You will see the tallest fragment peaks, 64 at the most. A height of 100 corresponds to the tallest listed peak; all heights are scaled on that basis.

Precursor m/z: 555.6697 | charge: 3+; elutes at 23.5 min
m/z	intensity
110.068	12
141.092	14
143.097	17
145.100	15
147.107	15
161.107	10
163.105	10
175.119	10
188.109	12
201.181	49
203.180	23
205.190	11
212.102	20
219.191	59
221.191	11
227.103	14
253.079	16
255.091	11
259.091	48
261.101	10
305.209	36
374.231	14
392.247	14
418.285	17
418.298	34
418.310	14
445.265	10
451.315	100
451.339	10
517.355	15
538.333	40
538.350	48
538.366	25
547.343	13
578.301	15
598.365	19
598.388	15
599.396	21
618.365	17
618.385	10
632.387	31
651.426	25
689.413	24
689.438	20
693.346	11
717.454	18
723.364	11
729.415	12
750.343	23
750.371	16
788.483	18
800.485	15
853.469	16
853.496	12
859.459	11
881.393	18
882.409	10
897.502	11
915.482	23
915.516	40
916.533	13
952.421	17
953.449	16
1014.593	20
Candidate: (+304.21)-IVN(+0.98)GPEVLSK(+304.21) (prob. 99%)
Molecular formula: C61[13C]14H129N17[15N]2O22
Monoisotopic mass: 1663.9970 Da
Matched intensity: 27%
Bond coverage: 8 of 9
Neutral mass: 1663.987 Da
Stretches of unproven order: P5-E6
Assigned peaks: 418.298 b1, 451.315 y1, 517.355 b2, 538.350 y2, 632.387 b3, 651.426 y3, 689.413 b4, 897.502 b6-H2O, 915.516 b6, 1014.593 b7

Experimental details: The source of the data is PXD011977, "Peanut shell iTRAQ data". The sample was prepared from Arachis hypogaea. Conditions of this sample: run type: fraction series; material: shell; extract: high-pH reversed-phase peptide fraction; itraq channels: mixed treatment conditions. The proteins had been digested by trypsin. Mass spectrometer used: TripleTOF 5600.